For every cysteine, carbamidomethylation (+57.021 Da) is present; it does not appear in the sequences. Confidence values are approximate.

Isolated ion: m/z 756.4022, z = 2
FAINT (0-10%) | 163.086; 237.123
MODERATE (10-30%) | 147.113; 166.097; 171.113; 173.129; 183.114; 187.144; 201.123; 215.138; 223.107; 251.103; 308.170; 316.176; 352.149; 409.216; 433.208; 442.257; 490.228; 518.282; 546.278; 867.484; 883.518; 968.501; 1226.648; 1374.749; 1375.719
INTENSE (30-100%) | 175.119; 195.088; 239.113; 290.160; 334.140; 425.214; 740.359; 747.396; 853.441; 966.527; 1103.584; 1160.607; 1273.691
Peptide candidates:
1. HTLGHLLSLDSYR	99%
Modified residues: none
Precursor error: +0.4 ppm
Matched intensity: 76%
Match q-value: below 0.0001
Organism: Homo sapiens
Measured neutral mass: 1510.790 Da
Stretches of unproven order: S8-D10, S11-Y12
Fragment annotation: y1 = 175.119; y3 = 425.214; y6 = 740.359; y7 = 853.441; y8 = 966.527; y9 = 1103.584; y10 = 1160.607; y11 = 1273.691; y12 = 1374.749; b2 = 239.113; b4 = 409.216; b5 = 546.278; a5 = 518.282; p-H2O²⁺ = 747.396; internal-LG = 171.113; internal-LS-CO = 173.129; internal-LS-H2O = 183.114; internal-TL-CO = 187.144; internal-GH = 195.088; internal-LS = 201.123; internal-TL = 215.138; internal-SY-CO = 223.107; internal-SY = 251.103; internal-LGH = 308.170

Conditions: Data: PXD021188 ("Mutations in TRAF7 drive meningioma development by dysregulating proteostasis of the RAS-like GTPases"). The sample was taken from Homo sapiens. The sample: material: primary meningeal cells; extract: tryptic digest, total proteome. Peptides were generated by digestion with trypsin. Acquisition was done on Q Exactive HF.